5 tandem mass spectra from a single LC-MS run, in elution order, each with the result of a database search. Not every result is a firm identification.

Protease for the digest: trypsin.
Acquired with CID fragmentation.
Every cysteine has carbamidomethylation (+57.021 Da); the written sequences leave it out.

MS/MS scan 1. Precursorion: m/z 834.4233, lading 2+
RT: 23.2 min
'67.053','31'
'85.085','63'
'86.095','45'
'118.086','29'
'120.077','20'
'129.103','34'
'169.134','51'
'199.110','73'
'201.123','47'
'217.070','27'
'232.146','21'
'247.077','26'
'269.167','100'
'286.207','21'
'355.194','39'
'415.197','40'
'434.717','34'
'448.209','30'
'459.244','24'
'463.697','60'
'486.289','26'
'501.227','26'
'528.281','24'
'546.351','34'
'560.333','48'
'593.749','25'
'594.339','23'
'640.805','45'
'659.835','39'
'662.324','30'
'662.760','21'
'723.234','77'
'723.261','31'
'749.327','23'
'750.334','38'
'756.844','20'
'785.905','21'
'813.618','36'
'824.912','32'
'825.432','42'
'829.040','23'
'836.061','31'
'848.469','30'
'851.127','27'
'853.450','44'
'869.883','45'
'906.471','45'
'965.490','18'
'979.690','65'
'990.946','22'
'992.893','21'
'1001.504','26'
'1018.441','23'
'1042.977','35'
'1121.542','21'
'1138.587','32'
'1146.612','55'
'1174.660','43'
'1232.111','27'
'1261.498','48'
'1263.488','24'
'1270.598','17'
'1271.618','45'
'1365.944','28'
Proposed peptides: no reliable match
Observed mass: 1666.832 Da

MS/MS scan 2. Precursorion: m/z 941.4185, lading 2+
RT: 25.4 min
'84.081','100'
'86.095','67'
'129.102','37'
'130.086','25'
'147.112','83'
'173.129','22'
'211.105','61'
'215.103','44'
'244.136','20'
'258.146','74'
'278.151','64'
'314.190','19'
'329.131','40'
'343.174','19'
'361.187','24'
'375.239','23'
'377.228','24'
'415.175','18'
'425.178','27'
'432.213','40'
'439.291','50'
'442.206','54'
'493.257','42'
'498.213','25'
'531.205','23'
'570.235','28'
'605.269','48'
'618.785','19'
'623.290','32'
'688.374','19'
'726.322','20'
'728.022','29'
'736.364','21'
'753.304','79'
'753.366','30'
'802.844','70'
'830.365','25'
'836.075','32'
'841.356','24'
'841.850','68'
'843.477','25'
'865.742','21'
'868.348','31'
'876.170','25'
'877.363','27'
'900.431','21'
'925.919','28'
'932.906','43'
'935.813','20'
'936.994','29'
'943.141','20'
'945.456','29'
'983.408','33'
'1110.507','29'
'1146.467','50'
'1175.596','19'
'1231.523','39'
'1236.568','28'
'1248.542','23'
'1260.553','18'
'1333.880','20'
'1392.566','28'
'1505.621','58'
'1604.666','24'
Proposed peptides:
1. SIGMAYIYPCPVDVMK + a calcium ion in place of two protons (+37.947 Da) (site open) [highly likely, 90%]
Observed mass: 1880.822 Da
Annotation: immonium K-NH3 (84.081); immonium L/I (86.095); y1-H2O (129.102); y1-NH3 (130.086); y1 (147.112); a2 (173.129); b3 (258.146); y2 (278.151); y3 (377.228); b5-H2O (442.206); b6-H2O (605.269); b6 (623.290); y6 (726.322); b7 (736.364); y14++ (841.356); y7-H2O (868.348); prec-NH3++ (932.906); y8 (983.408); y9 (1146.467); b13 (1505.621); b14 (1604.666)

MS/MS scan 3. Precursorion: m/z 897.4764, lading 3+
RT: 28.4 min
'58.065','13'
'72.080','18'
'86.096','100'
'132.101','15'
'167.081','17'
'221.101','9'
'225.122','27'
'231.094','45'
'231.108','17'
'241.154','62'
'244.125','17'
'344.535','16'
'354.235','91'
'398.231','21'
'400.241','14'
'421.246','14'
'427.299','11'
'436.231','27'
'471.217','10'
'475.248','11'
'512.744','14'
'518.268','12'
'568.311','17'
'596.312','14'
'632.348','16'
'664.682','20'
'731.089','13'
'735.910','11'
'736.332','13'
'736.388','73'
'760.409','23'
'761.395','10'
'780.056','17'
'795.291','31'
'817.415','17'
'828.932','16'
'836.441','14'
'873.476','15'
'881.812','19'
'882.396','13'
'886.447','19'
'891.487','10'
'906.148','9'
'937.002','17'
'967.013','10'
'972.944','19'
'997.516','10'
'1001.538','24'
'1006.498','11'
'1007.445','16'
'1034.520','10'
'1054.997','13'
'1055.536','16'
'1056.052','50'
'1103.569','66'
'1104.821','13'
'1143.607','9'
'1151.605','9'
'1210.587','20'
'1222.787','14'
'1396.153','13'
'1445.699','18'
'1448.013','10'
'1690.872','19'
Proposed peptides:
1. [Formyl]-IVLMPVHTDADIDKIQLEIQAGSR [about even, 40%]
2. something else [about even, 60%]
Observed mass: 2689.407 Da
Annotation: immonium V (72.080); immonium L/I (86.096); b2 (241.154); b3 (354.235); y5 (518.268); y13++ (735.910); y7 (760.409); b15-H2O++ (836.441); y8 (873.476); y16++ (886.447); prec-H2O+++ (891.487); y17++ (937.002); y9 (1001.538); b9 (1034.520); y20++ (1103.569)

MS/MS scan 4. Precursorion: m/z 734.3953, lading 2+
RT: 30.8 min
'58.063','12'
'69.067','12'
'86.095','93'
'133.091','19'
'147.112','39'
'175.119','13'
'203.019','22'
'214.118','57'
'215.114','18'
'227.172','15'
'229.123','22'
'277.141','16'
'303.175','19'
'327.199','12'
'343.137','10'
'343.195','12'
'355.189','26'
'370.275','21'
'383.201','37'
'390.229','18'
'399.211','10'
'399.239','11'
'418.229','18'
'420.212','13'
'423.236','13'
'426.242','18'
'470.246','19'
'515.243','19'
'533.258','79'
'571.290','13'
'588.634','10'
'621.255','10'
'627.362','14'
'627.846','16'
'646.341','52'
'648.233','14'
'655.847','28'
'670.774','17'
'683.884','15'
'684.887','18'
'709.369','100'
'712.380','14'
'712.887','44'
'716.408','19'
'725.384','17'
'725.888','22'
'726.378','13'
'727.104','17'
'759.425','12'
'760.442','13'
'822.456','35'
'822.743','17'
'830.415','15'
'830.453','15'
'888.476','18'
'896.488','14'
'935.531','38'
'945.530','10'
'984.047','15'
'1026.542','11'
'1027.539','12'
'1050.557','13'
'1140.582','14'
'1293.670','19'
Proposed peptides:
1. [Formyl]-YLLDLLPAAASHR [highly likely, 90%]
Precursor mass error: -8.2 ppm | Matched intensity: 46% | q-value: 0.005 | Observed mass: 1466.776 Da | Order not fixed by the main ion series: Y1-L3, P7-A9, S11-H12
Annotation: immonium L/I (86.095); y1 (175.119); internal AAA (214.118); internal LL (227.172); y7++ (355.189); y3 (399.211); b3 (418.229); y4 (470.246); b4-H2O (515.243); b4 (533.258); b5 (646.341); y7 (709.369); prec-H2O++ (725.384); prec-NH3++ (725.888); b6 (759.425); y8 (822.456); y9 (935.531); y10 (1050.557); b12 (1293.670)

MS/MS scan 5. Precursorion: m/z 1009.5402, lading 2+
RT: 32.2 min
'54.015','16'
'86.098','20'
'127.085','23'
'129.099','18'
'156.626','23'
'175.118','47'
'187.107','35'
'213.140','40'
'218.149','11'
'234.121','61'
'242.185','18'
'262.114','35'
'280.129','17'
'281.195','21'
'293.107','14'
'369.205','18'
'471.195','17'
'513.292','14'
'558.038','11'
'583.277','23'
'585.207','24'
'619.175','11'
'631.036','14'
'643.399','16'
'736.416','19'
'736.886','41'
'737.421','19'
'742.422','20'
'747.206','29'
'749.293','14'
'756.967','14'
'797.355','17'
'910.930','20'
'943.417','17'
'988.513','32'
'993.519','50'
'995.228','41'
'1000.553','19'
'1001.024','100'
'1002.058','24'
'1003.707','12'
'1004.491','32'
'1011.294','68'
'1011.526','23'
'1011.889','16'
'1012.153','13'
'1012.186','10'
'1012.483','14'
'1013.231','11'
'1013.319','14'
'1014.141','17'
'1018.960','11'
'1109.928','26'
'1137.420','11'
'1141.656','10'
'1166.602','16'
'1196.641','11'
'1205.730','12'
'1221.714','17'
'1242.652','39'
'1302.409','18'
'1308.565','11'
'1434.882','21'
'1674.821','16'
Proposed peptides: unassigned
Observed mass: 2017.066 Da